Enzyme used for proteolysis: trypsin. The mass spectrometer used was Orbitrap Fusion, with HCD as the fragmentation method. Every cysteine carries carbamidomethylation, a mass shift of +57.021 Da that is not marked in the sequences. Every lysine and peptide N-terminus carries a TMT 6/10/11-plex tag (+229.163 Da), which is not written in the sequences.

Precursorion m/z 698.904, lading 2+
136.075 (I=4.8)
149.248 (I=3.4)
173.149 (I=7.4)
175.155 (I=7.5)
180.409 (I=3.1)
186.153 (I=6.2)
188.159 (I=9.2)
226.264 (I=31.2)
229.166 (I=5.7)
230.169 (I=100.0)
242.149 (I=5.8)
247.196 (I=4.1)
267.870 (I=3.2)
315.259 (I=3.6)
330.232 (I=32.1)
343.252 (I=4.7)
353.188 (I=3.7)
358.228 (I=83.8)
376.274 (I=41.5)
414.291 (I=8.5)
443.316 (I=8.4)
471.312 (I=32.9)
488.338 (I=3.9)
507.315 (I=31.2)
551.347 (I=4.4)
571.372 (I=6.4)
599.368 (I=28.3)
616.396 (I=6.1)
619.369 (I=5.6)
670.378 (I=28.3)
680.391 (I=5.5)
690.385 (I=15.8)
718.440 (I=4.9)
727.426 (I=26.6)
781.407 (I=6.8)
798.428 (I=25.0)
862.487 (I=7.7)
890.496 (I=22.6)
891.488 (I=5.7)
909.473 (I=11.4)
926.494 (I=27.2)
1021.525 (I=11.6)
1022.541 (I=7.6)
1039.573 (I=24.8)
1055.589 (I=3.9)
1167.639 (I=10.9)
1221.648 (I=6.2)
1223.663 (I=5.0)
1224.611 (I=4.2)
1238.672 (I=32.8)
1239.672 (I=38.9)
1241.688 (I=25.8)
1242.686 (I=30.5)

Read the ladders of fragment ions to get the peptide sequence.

Precursor: m/z 698.904; charge: 2+; neutral mass: 1395.793 Da.

y ions: C-terminus first, starting mass water plus a proton (19.018):
y1 376.274: +357.256 = K(+229.16)
y2 507.315: +131.041 = M
y3 670.378: +163.063 = Y
y4 798.428: +128.050 = Q
y5 926.494: +128.066 = Q
y6 1039.573: +113.079 = L/I
Last y ion to whole peptide (MH+): 357.23 = Q with the terminal +229.16

b-ion ladder, read starting at the N-terminus, from a single proton (1.007):
b1 358.228: +357.221 = Q with the terminal +229.16
b2 471.312: +113.084 = L/I
b3 599.368: +128.056 = Q
b4 727.426: +128.058 = Q
b5 890.496: +163.070 = Y
b6 1021.525: +131.029 = M
MH+ less water exceeds the last b ion by 357.27, corresponding to K(+229.16)

The assignment is QIQQYMK, and calculation gives its mass as 1395.795 Da. Telling L from I takes more than these masses.

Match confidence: near certain
Ions assigned: 376.274 [y1] | 507.315 [y2] | 670.378 [y3] | 798.428 [y4] | 926.494 [y5] | 1039.573 [y6] | 358.228 [b1] | 471.312 [b2] | 599.368 [b3] | 727.426 [b4] | 890.496 [b5] | 1021.525 [b6] | 781.407 [y4-NH3] | 909.473 [y5-NH3] | 1022.541 [y6-NH3] | 330.232 [a1] | 443.316 [a2] | 571.372 [a3] | 690.385 [prec-NH3++] | 242.149 [internal IQ] | 136.075 [imm(Y)] | 230.169 [whole tag]